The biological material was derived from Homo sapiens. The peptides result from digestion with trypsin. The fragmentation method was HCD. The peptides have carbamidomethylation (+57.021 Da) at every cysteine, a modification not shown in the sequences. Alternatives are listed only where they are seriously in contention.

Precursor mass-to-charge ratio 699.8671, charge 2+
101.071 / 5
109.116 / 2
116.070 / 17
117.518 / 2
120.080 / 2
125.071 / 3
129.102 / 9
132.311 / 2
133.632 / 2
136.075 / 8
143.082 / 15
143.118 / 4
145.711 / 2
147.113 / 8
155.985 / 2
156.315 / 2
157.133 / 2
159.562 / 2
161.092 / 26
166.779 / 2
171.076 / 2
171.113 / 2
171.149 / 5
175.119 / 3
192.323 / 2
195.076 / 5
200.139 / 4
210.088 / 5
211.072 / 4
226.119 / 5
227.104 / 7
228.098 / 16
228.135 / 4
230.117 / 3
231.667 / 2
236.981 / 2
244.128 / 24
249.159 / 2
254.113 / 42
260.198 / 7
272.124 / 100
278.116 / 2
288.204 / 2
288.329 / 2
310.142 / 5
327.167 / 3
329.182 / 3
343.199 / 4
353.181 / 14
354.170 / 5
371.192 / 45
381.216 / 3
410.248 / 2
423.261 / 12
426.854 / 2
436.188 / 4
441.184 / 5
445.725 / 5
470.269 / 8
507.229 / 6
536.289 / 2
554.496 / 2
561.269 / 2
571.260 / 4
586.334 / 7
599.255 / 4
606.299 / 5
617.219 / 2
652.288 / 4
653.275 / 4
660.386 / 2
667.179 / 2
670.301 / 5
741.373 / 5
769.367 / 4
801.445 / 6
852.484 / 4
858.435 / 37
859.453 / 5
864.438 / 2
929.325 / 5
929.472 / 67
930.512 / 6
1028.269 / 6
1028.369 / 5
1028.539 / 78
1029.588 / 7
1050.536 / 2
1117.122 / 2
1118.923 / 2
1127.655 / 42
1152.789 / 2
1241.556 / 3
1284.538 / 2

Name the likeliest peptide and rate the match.
#1 [Acetyl]-TQVVAGTNYYIK - very strong

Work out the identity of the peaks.
m/z 147.113: y1
m/z 260.198: y2
m/z 423.261: y3
m/z 858.435: y7
m/z 929.472: y8
m/z 1028.539: y9
m/z 272.124: b2
m/z 371.192: b3
m/z 129.102: y1-H2O
m/z 254.113: b2-H2O
m/z 353.181: b3-H2O
m/z 354.170: b3-NH3
m/z 116.070: a1
m/z 244.128: a2
m/z 343.199: a3
m/z 143.118: internal VA-CO
m/z 171.113: internal VA
m/z 200.139: internal QV-CO
m/z 228.135: internal QV
m/z 278.116: internal NY
m/z 329.182: internal VAGT
m/z 101.071: imm(Q)
m/z 136.075: imm(Y)

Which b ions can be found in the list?
b2 and b3.

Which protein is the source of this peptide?
Cystatin-A (CSTA, P01040), residues 45 to 56.